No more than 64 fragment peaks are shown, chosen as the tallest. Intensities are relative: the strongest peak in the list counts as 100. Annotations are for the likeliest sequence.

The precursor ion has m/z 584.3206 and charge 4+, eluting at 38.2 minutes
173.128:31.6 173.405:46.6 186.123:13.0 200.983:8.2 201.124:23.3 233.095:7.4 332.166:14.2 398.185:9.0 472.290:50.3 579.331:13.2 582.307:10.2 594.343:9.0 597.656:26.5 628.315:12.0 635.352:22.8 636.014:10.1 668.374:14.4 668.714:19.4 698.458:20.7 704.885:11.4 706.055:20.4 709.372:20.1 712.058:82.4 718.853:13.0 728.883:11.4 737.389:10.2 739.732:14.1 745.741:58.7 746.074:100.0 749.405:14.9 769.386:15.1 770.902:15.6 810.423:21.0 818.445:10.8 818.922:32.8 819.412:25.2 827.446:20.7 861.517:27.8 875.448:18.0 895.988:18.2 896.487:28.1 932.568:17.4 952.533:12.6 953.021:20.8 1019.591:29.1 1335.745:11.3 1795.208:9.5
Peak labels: y4 = 472.290; y6 = 698.458; y7 = 861.517; y8 = 932.568; y9 = 1019.591; y14^2 = 770.902; y15^2 = 827.446; y16^2 = 895.988; y16^3 = 597.656; y17^2 = 952.533; y17^3 = 635.352; y18^3 = 668.374; y19^3 = 712.058; y20^3 = 745.741; b2 = 201.124; b3 = 332.166; b14^2 = 737.389; b15^2 = 818.922; b16^2 = 875.448; y13-NH3^2 = 704.885; y15-H2O^2 = 818.445; a2 = 173.128; int(TM) = 233.095; y18^3 isotope = 668.714; y20^3 isotope = 746.074; y16^2 isotope = 896.487
Interpretation: VTMVLHLDPATHSAYLLSLPR (very strong, 99%)
PTMs: none; Calculated monoisotopic mass: 2333.2566 Da; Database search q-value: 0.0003; Protein's organism: Ferrimicrobium acidiphilum; Order not fixed by the main ion series: D8-H12, S18-R21

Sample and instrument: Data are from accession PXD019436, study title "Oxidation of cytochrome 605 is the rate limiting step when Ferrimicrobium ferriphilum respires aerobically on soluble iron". Organism(s): Ferrimicrobium acidiphilum DSM 19497. The sample: strain: DSM 19497; material: cells. Proteolytic enzyme: trypsin. Spectra were recorded on Orbitrap Fusion using HCD fragmentation.